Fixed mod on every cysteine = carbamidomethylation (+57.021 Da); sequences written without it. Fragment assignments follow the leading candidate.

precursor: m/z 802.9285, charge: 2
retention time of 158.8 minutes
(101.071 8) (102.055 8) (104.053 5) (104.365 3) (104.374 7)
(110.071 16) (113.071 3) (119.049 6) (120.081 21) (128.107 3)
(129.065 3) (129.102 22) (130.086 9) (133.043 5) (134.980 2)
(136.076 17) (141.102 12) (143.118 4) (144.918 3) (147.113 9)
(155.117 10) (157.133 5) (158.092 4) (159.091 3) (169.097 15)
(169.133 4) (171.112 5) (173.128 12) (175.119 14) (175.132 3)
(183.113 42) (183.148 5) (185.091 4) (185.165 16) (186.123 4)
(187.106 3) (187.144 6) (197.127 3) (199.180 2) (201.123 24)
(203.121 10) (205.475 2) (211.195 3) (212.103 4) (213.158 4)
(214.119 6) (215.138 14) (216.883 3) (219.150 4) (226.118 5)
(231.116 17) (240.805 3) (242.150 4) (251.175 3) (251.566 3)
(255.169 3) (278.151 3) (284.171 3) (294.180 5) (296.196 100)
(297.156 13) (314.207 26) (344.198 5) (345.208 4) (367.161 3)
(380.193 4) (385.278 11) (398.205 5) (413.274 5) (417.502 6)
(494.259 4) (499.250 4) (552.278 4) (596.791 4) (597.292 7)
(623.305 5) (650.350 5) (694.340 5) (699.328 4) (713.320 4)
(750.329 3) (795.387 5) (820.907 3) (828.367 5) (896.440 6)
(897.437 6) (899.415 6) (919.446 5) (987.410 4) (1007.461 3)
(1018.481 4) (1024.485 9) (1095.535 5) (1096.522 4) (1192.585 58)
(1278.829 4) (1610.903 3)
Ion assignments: [(296.20, "b3-18"), (1192.59, "y11"), (183.11, "b2-18"), (314.21, "b3"), (201.12, "b2"), (129.10, "y1-18"), (120.08, "immonium F"), (185.17, "internal-LV-28"), (169.10, "internal-PA"), (215.14, "internal-TL"), (297.16, "internal-PAQ"), (141.10, "internal-PA-28"), (173.13, "a2"), (385.28, "a4"), (1024.49, "y9"), (147.11, "y1"), (130.09, "y1-17"), (102.06, "immonium E"), (101.07, "immonium Q"), (187.14, "internal-TL-28"), (897.44, "y8 iso1"), (896.44, "y8"), (623.31, "y5"), (294.18, "y2"), (1095.54, "y10"), (694.34, "y6"), (398.21, "y7^2"), (795.39, "y7"), (413.27, "b4"), (169.13, "internal-VP-28"), (213.16, "internal-LV"), (494.26, "y4"), (596.79, "y11^2"), (499.25, "internal-PAQTT"), (1007.46, "y9-17"), (197.13, "internal-VP")]
Peptide: VTLVPAQTTAEEAFK 0.98
Molecular formula: C72H117N17O24 | Monoisotopic mass: 1603.8457 Da | Precursor mass error: -2.0 ppm | Protein match: Carbamoyl phosphate synthase small chain (carA, A0ABR4R9T1) | Organism: Bordetella bronchiseptica | Neutral mass: 1603.842 Da

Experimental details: The sample was taken from Bordetella bronchiseptica. The study examines how Bordetella species cope with copper excess. Bacteria grown in Stainer-Scholte medium with or without 2 mM CuSO4 were analysed by shotgun proteomics of soluble and insoluble fractions to find copper-induced proteins. Sample details: material: cells; medium: Stainer-Scholte medium. Proteins were digested with trypsin. Instrument | Q Exactive.